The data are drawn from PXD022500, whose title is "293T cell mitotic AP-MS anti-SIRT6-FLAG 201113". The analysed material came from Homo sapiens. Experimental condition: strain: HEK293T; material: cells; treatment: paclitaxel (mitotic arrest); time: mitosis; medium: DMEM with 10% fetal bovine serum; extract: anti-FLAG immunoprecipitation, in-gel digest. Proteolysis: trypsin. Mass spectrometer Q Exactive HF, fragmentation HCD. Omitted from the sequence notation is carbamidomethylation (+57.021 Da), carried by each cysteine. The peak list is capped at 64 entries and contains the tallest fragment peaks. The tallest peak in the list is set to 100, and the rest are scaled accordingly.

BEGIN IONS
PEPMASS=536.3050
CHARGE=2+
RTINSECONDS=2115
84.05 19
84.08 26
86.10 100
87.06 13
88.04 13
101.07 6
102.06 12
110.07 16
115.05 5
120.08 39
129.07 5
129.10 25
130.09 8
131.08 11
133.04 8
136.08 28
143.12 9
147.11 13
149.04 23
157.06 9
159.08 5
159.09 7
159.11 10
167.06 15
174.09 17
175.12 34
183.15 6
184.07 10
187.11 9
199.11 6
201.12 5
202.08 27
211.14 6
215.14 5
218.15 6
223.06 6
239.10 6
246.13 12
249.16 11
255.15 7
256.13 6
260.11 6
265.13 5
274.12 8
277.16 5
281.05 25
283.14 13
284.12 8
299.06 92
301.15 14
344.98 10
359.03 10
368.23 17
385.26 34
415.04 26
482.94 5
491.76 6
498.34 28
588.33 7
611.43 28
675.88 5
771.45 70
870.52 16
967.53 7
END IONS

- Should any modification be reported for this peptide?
  No modifications to list.

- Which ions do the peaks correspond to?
  immonium L/I 86.10, a1 87.06, immonium C(cam) 133.04, internal SV-28 159.11, a2 174.09, y1 175.12, internal IP-28 183.15, b2-18 184.07, internal SV 187.11, b2 202.08, internal IP 211.14, internal CI-28 246.13, internal VC 260.11, internal CI 274.12, b3-18 283.14, b3-17 284.12, b3 301.15, y3-17 368.23, y3 385.26, y4 498.34, y5 611.43, y6 771.45, y7 870.52

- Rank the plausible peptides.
    NSVCIIPLR: near certain, 99%

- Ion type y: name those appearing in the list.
  y1, y3, y4, y5, y6 and y7.

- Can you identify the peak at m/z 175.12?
  The ion observed at m/z 175.12 is y1. It represents the last residue (R), charge 1+.